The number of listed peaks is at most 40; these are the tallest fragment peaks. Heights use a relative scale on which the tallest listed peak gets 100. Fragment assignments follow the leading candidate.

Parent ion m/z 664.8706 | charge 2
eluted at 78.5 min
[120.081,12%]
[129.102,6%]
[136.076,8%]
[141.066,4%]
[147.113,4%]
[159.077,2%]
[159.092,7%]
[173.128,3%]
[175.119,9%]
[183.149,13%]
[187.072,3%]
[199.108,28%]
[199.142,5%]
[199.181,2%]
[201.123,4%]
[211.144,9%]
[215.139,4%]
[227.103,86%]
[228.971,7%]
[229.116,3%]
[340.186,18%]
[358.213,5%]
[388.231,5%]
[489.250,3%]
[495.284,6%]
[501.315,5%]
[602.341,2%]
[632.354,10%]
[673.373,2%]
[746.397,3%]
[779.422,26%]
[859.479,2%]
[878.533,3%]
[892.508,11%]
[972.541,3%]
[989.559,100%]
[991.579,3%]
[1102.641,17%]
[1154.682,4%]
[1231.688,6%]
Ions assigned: 175.119: y1 +R, 388.231: y4 +AAA, 501.315: y5 +L, 632.354: y6 +M, 779.422: y7 +F, 892.508: y8 +I, 989.559: y9 +P, 495.284: y9^2+, 1102.641: y10 +L, 1231.688: y11 +E, 227.103: b2 +PE, 340.186: b3 +L, 972.541: y9-NH3, 199.108: a2, 183.149: internal-LP-CO, 211.144: internal-LP, 358.213: internal-PIF, 489.250: internal-PIFM, 602.341: internal-PIFML, 673.373: internal-PIFMLA, 120.081: imm. F
Candidates, best first:
1. PELPIFMLAAAR (almost certain, 99%)
PTMs: none | Molecular formula: C62H101N15O15S | Theoretical neutral mass: 1327.7322 Da | Error: -4.2 ppm | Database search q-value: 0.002 | Observed mass: 1327.727 Da | Specificity: one end was not made by the enzyme | Order taken from the database: none

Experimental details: Recorded for this sample: organism: Metallosphaera javensis and Candidatus Micrarchaeota ARM-1; material: whole cells; treatment: co-culture with symbiont ARM-1. The peptides result from digestion with trypsin. Run on Orbitrap Exploris 480, fragmented with HCD.